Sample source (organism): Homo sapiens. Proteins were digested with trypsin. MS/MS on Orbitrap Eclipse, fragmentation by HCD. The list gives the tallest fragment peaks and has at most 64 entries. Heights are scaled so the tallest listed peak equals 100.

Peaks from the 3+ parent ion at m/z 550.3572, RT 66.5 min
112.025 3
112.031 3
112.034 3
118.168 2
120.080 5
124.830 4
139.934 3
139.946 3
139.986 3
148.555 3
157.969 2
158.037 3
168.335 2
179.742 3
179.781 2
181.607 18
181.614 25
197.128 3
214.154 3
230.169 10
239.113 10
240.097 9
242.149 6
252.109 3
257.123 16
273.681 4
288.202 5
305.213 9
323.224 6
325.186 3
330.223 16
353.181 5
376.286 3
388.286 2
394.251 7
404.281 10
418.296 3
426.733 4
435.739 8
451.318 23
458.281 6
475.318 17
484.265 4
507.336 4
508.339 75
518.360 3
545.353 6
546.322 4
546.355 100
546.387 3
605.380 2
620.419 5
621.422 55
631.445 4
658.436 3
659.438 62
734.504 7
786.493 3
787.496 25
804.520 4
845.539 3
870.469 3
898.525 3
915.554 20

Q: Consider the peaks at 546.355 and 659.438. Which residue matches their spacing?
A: The residue matching the gap of 113.083 is leucine or isoleucine (L/I), residue mass 113.084.

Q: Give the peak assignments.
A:
214.15	internal IQ-CO
242.15	internal IQ
257.12	internal QQ
305.21	intact tag
376.29	a1
404.28	b1
451.32	y1
475.32	b2
508.34	y2
518.36	a3
546.36	b3
621.42	y3
631.45	a4
659.44	b4
734.50	y4
787.50	b5
845.54	y5-NH3
898.53	b6-NH3
915.55	b6

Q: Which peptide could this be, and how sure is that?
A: (tmtpro)-VAAIQQILGK(tmtpro)
Probability: 99%

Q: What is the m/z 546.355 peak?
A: m/z 546.355 = b3; the first 3 residues (VAA), charge 1+.